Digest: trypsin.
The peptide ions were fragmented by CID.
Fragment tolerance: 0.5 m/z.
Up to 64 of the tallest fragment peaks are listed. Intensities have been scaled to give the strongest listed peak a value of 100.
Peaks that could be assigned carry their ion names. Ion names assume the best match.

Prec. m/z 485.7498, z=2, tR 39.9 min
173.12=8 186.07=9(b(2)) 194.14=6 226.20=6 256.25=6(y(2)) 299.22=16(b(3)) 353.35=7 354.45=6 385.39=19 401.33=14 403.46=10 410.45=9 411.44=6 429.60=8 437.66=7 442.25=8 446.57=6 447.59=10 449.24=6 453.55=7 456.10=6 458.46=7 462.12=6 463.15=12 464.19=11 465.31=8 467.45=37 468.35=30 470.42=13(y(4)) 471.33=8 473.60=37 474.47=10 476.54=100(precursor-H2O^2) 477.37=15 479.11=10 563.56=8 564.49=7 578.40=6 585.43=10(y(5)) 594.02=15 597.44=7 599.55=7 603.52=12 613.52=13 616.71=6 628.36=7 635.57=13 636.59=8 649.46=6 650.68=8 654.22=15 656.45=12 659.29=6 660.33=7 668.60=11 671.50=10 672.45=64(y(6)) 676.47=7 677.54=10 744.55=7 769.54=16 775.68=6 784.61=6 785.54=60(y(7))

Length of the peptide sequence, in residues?
Length: 9 residues.

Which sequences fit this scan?
* NALSDDVTK(+8.01) (99%)

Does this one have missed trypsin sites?
No missed sites.

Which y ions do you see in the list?
y2, y4, y5, y6 and y7.

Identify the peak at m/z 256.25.
Peak m/z 256.25 -> y(2): the last 2 residues (TK), charge 1+.

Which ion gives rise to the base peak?
The peak at m/z 476.54 belongs to precursor-H2O^2, i.e. the whole peptide after loss of water.